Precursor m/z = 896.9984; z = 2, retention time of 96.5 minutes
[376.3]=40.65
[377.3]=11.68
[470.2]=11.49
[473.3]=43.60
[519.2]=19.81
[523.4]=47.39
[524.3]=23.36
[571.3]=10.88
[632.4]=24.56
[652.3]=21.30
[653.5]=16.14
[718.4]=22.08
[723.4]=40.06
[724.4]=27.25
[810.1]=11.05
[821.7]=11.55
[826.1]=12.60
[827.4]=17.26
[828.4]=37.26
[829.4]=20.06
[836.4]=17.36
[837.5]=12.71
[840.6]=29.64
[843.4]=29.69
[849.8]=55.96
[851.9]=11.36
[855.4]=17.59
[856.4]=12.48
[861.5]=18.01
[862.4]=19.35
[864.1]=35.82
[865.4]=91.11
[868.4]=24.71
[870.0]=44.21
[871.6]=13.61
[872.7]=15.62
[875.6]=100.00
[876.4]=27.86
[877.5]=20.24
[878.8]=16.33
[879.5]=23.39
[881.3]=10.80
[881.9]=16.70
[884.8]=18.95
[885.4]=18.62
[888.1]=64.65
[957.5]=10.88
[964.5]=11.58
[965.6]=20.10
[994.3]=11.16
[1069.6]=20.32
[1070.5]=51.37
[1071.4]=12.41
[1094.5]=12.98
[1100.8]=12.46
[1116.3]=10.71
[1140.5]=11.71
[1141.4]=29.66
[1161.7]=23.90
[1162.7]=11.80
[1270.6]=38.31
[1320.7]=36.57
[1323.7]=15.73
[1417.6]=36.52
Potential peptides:
1. (+229.16)-C(+57.02)ELPVSYLEPK(+229.16), probability 0.95
Mods: a TMT 6/10/11-plex tag on the N-terminus, carbamidomethylation on C1 and a TMT 6/10/11-plex tag on K11
Formula: C76[13C]8H135N15[15N]2O23S
Precursor error: -1.3 ppm
Matched intensity: 25%
Cleavages seen: 5 of 10
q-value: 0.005
Protein match: Sideroflexin-2 (SFXN2, Q96NB2)
Residues: 290-300
Species: Homo sapiens
Precursor neutral mass: 1791.982 Da
Assigned peaks: 376.3 = y1, 377.3 = y1 isotope, 473.3 = y2, 519.2 = b2, 632.4 = b3, 828.4 = b5, 829.4 = b5 isotope, 861.5 = y5-NH3, 888.1 = prec-H2O++, 965.6 = y6, 1161.7 = y8, 1162.7 = y8 isotope, 1320.7 = b9, 1417.6 = b10

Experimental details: Derived from Homo sapiens. Sample conditions: fraction: 5. The sample was digested using trypsin. Instrument: Orbitrap Fusion Lumos; fragmentation: CID. Low-resolution MS/MS; allow 0.5 m/z on fragment masses.